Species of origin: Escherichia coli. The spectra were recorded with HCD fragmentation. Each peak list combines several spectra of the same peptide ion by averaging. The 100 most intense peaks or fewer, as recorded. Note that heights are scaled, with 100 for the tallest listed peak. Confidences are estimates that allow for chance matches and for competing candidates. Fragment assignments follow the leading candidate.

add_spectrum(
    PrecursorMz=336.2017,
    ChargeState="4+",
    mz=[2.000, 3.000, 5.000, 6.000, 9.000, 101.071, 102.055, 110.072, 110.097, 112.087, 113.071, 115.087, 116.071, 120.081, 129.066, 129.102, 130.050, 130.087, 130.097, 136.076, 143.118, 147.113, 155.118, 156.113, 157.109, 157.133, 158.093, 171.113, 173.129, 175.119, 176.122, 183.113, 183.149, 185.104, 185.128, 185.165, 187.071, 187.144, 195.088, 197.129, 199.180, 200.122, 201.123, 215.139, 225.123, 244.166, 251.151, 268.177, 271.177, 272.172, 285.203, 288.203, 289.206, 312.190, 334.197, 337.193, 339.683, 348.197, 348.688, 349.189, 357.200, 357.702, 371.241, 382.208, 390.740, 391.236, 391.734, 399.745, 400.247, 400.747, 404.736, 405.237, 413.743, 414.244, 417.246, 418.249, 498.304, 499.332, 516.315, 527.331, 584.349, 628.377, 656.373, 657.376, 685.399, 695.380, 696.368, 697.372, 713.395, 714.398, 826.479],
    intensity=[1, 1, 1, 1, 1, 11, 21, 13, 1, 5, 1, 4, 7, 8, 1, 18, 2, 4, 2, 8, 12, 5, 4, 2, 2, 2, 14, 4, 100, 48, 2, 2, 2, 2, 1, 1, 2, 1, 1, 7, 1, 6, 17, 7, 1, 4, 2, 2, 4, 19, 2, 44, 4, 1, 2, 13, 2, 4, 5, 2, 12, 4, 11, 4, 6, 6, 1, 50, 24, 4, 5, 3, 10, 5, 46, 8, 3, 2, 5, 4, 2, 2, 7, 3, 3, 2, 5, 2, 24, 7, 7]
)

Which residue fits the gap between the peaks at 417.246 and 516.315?
Peak-to-peak difference 99.069; matches valine (V), residue mass 99.068.

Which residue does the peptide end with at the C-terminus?
The residue is arginine (R).

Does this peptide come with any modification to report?
No modification to report.

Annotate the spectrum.
102.055 Imm-E, 112.087 Imm-R-NH3, 143.118 internal GL-CO, 157.109 y1-H2O, 158.093 y1-NH3, 171.113 internal GL, 175.119 y1, 176.122 y1 isotope, 187.071 internal EG, 200.122 y3-H2O++, 268.177 b2-NH3, 271.177 y2-NH3, 285.203 b2, 288.203 y2, 289.206 y2 isotope, 348.197 b6-H2O++, 348.688 b6-NH3++, 349.189 b6-NH3++ isotope, 357.200 b6++, 357.702 b6++ isotope, 404.736 b7-H2O++, 405.237 b7-H2O++ isotope, 413.743 b7++, 414.244 b7++ isotope, 417.246 y3, 418.249 y3 isotope, 498.304 y4-H2O, 499.332 a4, 516.315 y4, 527.331 b4, 628.377 a5, 656.373 b5, 657.376 b5 isotope, 685.399 a6, 695.380 b6-H2O, 696.368 b6-NH3, 697.372 b6-NH3 isotope, 713.395 b6, 714.398 b6 isotope, 826.479 b7

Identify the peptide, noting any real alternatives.
1. KRLEEGLVELR, confident, 99%

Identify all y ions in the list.
y1, y2, y3 and y4.